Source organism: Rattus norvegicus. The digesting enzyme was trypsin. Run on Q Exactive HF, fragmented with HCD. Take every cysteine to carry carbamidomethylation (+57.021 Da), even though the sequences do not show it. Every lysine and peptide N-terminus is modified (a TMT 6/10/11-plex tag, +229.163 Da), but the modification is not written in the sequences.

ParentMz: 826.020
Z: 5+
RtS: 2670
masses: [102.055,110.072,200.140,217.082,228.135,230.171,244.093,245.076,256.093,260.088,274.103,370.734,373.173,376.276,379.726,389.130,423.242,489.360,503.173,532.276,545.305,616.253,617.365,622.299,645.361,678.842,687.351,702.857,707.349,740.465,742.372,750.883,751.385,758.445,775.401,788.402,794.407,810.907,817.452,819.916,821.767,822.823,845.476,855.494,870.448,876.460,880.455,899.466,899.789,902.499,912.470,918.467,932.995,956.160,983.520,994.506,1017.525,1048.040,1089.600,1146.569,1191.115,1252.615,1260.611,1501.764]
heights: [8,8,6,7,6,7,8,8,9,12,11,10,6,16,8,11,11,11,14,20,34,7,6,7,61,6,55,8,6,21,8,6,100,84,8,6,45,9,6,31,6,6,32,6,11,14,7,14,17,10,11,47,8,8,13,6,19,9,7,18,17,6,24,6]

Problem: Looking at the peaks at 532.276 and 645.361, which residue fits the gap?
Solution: A difference of 113.085 is observed; it matches leucine or isoleucine (L/I), residue mass 113.084.

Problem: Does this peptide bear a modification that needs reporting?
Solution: No, none to report.

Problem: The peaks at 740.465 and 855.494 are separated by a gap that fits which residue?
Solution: The gap equals 115.029 and corresponds to aspartate (D), which has a residue mass of 115.027.

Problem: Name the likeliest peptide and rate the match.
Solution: GMNLLSGDENLGSEVGTQETLLHPGEEPHDGGHLK - 99%

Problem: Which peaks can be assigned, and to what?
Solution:
y1 376.276
y2 489.360
y5 740.465
y5(2+) 370.734
y6 855.494
y8 1089.600
y8(2+) 545.305
y11(2+) 702.857
y12 1501.764
y12(2+) 751.385
y13(2+) 819.916
y14(2+) 876.460
y15(2+) 932.995
y16(2+) 983.520
y17(2+) 1048.040
y19(3+) 775.401
y20(2+) 1191.115
y20(3+) 794.407
y22(3+) 870.448
y24(3+) 918.467
y25(3+) 956.160
b3 532.276
b4 645.361
b5 758.445
b6 845.476
b7 902.499
b8 1017.525
b9 1146.569
b10 1260.611
y13-H2O(2+) 810.907
a4 617.365
int(NL-CO) 200.140
int(SE) 217.082
int(NL) 228.135
int(EN) 244.093
int(DE) 245.076
int(GSE-H2O) 256.093
int(SGD) 260.088
int(GSE) 274.103
int(LSGD) 373.173
int(SGDE) 389.130
E immonium 102.055
H immonium 110.072
whole tag 230.171

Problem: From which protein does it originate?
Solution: Protein SON (Son, F1MAQ7), residues 1510 to 1544.

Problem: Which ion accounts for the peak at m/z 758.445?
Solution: At m/z 758.445 the ion is b5, which denotes the first 5 residues (GMNLL), charge 1+.